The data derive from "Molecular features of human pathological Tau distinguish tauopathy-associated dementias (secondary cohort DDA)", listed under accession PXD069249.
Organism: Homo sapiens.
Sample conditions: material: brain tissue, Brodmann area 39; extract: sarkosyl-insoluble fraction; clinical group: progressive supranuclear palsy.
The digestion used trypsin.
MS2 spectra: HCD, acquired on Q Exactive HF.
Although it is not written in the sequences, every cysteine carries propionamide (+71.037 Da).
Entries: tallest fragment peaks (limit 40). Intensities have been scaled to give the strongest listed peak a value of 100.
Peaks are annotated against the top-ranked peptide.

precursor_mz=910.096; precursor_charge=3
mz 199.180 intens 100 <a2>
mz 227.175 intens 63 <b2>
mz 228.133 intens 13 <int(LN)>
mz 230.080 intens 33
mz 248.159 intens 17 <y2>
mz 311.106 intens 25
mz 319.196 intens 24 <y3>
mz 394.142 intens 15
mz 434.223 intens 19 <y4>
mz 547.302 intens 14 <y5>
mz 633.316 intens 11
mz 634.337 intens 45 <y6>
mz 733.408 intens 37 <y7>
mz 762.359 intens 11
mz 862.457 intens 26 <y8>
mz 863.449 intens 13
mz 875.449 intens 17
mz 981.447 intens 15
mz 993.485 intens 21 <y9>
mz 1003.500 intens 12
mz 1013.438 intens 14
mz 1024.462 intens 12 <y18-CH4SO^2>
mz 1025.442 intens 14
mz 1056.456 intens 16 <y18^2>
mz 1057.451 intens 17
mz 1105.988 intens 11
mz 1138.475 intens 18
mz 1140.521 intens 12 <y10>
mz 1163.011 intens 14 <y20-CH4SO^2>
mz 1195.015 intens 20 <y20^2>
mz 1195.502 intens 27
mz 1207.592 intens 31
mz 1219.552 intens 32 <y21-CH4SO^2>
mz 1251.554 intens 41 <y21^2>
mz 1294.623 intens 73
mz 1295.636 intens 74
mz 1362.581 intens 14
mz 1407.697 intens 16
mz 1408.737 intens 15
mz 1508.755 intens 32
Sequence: LILNYSPRDEEEEM[Oxidation]MEVSLDATK
P(correct): 0.95
Modifications: oxidation on M14; Intensity explained: 51%; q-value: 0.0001; Measured neutral mass: 2727.266 Da; Residues the ladder does not order: N4-Y5, S6-E13, T22-K23